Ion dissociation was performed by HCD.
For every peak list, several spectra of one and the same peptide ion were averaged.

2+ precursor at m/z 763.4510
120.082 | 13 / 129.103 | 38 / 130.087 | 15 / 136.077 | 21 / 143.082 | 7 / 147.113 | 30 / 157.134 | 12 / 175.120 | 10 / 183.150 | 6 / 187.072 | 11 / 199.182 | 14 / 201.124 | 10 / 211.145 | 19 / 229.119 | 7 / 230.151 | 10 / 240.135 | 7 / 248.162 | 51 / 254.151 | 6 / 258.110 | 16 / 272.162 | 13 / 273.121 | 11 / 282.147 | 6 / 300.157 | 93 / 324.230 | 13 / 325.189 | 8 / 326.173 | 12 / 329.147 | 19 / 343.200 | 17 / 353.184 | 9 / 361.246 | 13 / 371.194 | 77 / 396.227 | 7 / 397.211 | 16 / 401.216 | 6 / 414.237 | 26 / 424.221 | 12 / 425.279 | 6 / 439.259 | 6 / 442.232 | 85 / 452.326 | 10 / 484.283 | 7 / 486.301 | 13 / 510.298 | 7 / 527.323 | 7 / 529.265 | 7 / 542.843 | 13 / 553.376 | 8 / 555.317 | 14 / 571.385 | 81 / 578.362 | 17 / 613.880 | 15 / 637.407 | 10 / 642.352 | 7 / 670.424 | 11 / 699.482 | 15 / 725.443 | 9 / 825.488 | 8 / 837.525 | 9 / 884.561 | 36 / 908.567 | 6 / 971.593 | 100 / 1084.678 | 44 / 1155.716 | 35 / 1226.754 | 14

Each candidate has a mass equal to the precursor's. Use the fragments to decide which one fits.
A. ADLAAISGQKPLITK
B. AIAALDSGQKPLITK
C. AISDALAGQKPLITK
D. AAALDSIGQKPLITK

Answer: A, ADLAAISGQKPLITK.

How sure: 99%
Interpreted peaks: 147.113 is y1, 248.162 is y2, 361.246 is y3, 571.385 is y5, 699.482 is y6, 884.561 is y8, 971.593 is y9, 486.301 is y9++, 1084.678 is y10, 542.843 is y10++, 1155.716 is y11, 578.362 is y11++, 1226.754 is y12, 613.880 is y12++, 670.424 is y13++, 187.072 is b2, 300.157 is b3, 371.194 is b4, 442.232 is b5, 555.317 is b6, 642.352 is b7, 129.103 is y1-H2O, 130.087 is y1-NH3, 230.151 is y2-H2O, 553.376 is y5-H2O, 282.147 is b3-H2O, 353.184 is b4-H2O, 424.221 is b5-H2O, 272.162 is a3, 343.200 is a4, 414.237 is a5, 527.323 is a6, 143.082 is int(AA), 183.150 is int(PL-CO), 201.124 is int(IS), 211.145 is int(PL), 229.119 is int(DL), 273.121 is int(SGQ), 324.230 is int(PLI), 401.216 is int(SGQK), 425.279 is int(PLIT), 452.326 is int(KPLI)